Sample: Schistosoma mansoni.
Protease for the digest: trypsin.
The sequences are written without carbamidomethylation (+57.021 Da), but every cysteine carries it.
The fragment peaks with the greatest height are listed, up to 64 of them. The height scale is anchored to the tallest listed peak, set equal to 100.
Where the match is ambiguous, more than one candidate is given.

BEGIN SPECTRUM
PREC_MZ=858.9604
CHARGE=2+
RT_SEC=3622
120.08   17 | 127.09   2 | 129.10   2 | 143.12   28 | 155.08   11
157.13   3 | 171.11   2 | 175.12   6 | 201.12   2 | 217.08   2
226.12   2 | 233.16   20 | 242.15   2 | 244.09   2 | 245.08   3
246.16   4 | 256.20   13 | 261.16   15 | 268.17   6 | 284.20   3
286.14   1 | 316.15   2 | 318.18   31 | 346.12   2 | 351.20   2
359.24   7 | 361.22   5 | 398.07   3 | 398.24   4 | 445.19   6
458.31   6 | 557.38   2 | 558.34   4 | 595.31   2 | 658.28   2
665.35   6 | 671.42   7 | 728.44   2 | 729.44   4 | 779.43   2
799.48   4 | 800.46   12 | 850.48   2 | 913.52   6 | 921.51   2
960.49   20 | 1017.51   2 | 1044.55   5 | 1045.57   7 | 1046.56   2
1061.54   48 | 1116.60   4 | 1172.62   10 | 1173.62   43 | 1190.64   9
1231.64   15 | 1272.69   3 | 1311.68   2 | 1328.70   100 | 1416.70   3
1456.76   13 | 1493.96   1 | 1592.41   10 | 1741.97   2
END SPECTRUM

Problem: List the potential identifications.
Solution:
#1 FLGAPGLTCENVVLAR - confident

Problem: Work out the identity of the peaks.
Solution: {"120.08": "Imm-F", "127.09": "int. PG-CO", "143.12": "int. LG-CO", "155.08": "int. PG", "171.11": "int. LG", "175.12": "y1+", "226.12": "int. GAP", "233.16": "a2+", "242.15": "int. LGA", "244.09": "int. EN", "246.16": "y2+", "261.16": "b2+", "268.17": "int. PGL", "284.20": "int. VLA", "318.18": "b3+", "359.24": "y3+", "458.31": "y4+", "557.38": "y5+", "658.28": "int. PGLTCE", "671.42": "y6+", "800.46": "y7+", "960.49": "y8+", "1061.54": "y9+", "1231.64": "y11+", "1328.70": "y12+", "1456.76": "y14+"}
Another precursor seems to contribute: VTDEVGAMNAAVAQALR (2+, m/z 858.44): b2+ 201.12, b3+ 316.15, b4+ 445.19, y5+ 558.34, y7+ 728.44, y8+ 799.48, y9+ 913.52, y12+ 1172.62